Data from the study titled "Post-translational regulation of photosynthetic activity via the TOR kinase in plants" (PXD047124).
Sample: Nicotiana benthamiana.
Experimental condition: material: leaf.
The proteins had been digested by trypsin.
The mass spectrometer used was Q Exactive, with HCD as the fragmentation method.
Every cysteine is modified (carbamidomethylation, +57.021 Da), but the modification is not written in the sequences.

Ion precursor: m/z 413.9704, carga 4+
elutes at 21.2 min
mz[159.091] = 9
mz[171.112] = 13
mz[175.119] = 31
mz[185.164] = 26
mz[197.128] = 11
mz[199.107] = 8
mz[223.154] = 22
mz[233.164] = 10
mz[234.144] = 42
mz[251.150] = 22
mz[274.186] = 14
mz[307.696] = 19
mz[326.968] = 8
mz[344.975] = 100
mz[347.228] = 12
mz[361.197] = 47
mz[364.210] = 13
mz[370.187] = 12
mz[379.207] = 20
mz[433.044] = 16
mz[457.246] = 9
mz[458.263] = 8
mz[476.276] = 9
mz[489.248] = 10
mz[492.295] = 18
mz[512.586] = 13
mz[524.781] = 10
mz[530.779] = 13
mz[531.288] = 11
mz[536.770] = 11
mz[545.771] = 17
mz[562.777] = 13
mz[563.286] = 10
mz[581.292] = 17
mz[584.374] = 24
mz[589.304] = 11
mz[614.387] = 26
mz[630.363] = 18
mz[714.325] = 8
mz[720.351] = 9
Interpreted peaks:
234.144,y2+ +SK
347.228,y3+ +L
476.276,y4+ +E
720.351,y6+ +DE
545.771,y9++ +VRN(+0.98)
581.292,y10++ +A
251.150,b2+ +HI
379.207,b3+ +Q
492.295,b4+ +L
524.781,b9++
589.304,b10++ +E
458.263,y4-H2O+
536.770,y9-H2O++
361.197,b3-H2O+
223.154,a2+
Peptide: HIQLAVRN(+0.98)DEELSK
Confidence: 95%
PTMs: deamidation on N8; Elemental formula: C70H117N21O25; Monoisotopic mass: 1651.8529 Da; Error: -0.3 ppm; Matched intensity: 38%; Observed mass: 1651.852 Da